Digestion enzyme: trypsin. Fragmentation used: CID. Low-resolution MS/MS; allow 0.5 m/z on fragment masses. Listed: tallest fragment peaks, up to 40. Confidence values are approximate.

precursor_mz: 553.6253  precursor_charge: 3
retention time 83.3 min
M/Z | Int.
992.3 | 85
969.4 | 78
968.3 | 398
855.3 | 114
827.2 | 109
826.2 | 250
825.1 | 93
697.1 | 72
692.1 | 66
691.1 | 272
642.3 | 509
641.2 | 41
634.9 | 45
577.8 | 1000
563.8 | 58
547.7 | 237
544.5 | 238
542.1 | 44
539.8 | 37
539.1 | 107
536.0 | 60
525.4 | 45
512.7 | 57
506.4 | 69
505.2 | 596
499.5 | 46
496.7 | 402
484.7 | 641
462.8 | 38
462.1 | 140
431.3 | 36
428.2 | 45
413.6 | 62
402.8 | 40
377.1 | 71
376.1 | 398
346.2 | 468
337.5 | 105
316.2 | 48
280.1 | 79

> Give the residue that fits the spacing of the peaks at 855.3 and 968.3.
The gap comes to 113.0. The residue that fits is leucine or isoleucine (L/I), residue mass 113.1.

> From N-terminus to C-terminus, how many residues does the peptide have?
10 residues long.

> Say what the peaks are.
- 376.1: y1 +K[TMT6plex]
- 505.2: y2 +E
- 691.1: y3 +W
- 402.8: y4++ +L
- 431.3: y5++ +G
- 512.7: y6++ +Y
- 855.3: b6
- 428.2: b6++
- 968.3: b7 +L
- 484.7: b7++
- 577.8: b8++ +W
- 642.3: b9++ +E
- 346.2: a2 or y3++
- 547.7: precursor-H2O+++
- 377.1: y1 isotope
- 692.1: y3 isotope
- 969.4: b7 isotope

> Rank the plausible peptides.
[TMT6plex]-GSTC[Carbamidomethyl]YGLWEK[TMT6plex]
Posterior probability: 0.99
Next best: none close

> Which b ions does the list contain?
b6, b7, b8 and b9.

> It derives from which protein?
Bone morphogenetic protein receptor type-2 (Bmpr2, O35607), residues 63 to 72.